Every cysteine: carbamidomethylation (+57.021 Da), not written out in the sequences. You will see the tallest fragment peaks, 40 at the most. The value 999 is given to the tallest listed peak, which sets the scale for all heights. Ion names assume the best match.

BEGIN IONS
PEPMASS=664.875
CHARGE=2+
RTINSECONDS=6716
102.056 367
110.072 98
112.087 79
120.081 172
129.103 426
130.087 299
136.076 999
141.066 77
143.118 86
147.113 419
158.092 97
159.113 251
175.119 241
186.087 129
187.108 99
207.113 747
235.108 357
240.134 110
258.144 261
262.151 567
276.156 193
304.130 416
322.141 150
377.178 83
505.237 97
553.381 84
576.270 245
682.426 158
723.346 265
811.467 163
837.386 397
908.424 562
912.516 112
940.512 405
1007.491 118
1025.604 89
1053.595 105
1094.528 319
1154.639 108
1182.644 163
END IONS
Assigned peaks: 147.11 y1 +K; 276.16 y2 +E; 553.38 b5; 682.43 b6 +E; 811.47 b7 +E; 940.51 b8 +E; 1053.60 b9 +L; 1182.64 b10 +E; 129.10 y1-H2O; 130.09 y1-NH3; 258.14 y2-H2O; 1154.64 y10-H2O; 912.52 a8; 1025.60 a9; 102.06 imm. E; 112.09 imm. R-NH3
First choice: RLAVIEEELEK
Probability: 99%
Could also be: nothing close
Modifications: none
Chemical formula: C58H101N15O20
Bond coverage: 6 of 10
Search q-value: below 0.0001
Protein: Chaperone protein ClpB (clpB, Q7WHB6)
Location: 439-449
Taxon: Bordetella bronchiseptica
Neutral mass: 1327.735 Da
Order not shown by the fragments: R1-I5
Probably co-isolated: AYSVANFAQDSR (2+, m/z 664.82): 175.12 y1; 235.11 b2; 262.15 y2; 322.14 b3; 377.18 y3; 505.24 y4; 576.27 y5; 723.35 y6; 837.39 y7; 908.42 y8; 1007.49 y9; 1094.53 y10

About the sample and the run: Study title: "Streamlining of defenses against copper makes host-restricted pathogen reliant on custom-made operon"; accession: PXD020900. Material from Bordetella bronchiseptica was analysed. Sample conditions: material: cells; medium: Stainer-Scholte medium. Enzymatic digestion was performed using trypsin. MS/MS acquired on Q Exactive.